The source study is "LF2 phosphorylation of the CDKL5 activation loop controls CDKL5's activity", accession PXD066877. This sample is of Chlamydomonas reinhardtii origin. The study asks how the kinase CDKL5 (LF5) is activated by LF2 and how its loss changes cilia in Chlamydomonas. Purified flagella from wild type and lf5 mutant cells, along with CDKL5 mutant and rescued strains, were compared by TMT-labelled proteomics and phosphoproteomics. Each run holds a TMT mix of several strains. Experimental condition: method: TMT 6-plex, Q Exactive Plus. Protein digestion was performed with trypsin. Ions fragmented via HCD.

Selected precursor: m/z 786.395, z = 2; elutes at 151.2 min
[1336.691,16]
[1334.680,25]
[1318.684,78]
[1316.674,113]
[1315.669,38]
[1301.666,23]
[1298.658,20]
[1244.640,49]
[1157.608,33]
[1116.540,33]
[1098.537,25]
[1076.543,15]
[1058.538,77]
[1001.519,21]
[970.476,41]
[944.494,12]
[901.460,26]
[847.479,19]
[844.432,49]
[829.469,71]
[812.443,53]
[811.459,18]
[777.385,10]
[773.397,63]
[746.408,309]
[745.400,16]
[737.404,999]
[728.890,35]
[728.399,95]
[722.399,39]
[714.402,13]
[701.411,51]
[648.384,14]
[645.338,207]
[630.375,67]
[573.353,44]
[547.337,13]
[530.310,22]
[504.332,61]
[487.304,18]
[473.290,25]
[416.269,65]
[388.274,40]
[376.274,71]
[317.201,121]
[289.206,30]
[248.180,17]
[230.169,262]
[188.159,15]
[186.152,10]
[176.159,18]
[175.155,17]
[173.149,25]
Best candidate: [+229.1629]-SVGGDQAGS[+79.9663]QK[+229.1629] (prob. 99%)
Explained intensity: 69%
Protein's organism: Chlamydomonas reinhardtii
Precursor neutral mass: 1570.775 Da
Order not shown by the fragments: none
What each peak is:
* 230.17 = whole tag
* 289.21 = a1
* 317.20 = b1
* 376.27 = y1
* 388.27 = a2
* 416.27 = b2
* 473.29 = b3
* 487.30 = y2-NH3
* 504.33 = y2
* 530.31 = b4
* 573.35 = y3-H3PO4
* 630.38 = y4-H3PO4
* 645.34 = b5
* 701.41 = y5-H3PO4
* 737.40 = parent-H3PO4++
* 745.40 = a6
* 773.40 = b6
* 777.39 = parent-H2O++
* 829.47 = y6-H3PO4
* 844.43 = b7
* 901.46 = b8
* 944.49 = y7-H3PO4
* 970.48 = b9-H3PO4
* 1001.52 = y8-H3PO4
* 1058.54 = y9-H3PO4
* 1098.54 = b10-H3PO4
* 1157.61 = y10-H3PO4